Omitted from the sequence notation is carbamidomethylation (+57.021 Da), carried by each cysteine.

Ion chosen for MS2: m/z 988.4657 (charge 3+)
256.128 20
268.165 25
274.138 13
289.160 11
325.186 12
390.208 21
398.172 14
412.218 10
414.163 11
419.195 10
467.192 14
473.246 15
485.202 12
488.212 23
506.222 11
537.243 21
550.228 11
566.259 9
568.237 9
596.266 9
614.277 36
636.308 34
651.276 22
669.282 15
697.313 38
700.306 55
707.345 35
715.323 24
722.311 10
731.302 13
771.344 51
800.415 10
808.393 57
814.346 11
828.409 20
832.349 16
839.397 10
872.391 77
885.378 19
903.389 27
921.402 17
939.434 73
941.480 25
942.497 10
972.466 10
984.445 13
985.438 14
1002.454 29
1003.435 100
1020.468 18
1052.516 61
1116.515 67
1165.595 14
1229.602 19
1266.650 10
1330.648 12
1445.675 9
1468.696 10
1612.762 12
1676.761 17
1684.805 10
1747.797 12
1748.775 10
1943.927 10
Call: TATYSYYAVPVAGSSDTLLMTAYM[Oxidation]TNR [confident, 99%]
Modified residues: oxidation on M24
Precursor mass error: +0.8 ppm
Cleavages seen: 16 of 26
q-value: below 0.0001
Source protein: Levansucrase (ftf, P11701)
Protein positions: 572-598
Observed mass: 2962.375 Da
Marked peaks: 289.160 is y2 | 390.208 is y3 | 537.243 is y4 | 700.306 is y5 | 771.344 is y6 | 872.391 is y7 | 1003.435 is y8 | 1116.515 is y9 | 1229.602 is y10 | 1330.648 is y11 | 1445.675 is y12 | 1676.761 is y15 | 1747.797 is y16 | 1943.927 is y18 | 972.466 is y18++ | 274.138 is b3 | 921.402 is b8 | 1020.468 is b9 | 473.246 is y4-CH4SO | 636.308 is y5-CH4SO | 707.345 is y6-CH4SO | 808.393 is y7-CH4SO | 939.434 is y8-CH4SO | 1052.516 is y9-CH4SO | 1165.595 is y10-CH4SO | 1266.650 is y11-CH4SO | 1612.762 is y15-CH4SO | 256.128 is b3-H2O | 419.195 is b4-H2O | 506.222 is b5-H2O | 669.282 is b6-H2O | 832.349 is b7-H2O | 903.389 is b8-H2O | 1002.454 is b9-H2O | 268.165 is int AVP | 325.186 is int PVAG | 398.172 is int YYA | 412.218 is int PVAGS | 414.163 is int YSY | 467.192 is int MTAY | 485.202 is int SYYA

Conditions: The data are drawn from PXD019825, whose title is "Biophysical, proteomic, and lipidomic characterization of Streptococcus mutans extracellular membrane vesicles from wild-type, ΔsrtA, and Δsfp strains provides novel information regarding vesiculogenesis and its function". This one is from Streptococcus mutans serotype C. Conditions of this sample: material: cytoplasmic membrane; medium: Terleckyj defined medium; genotype: sfp deletion. Enzyme: trypsin. MS instrument: Q Exactive HF.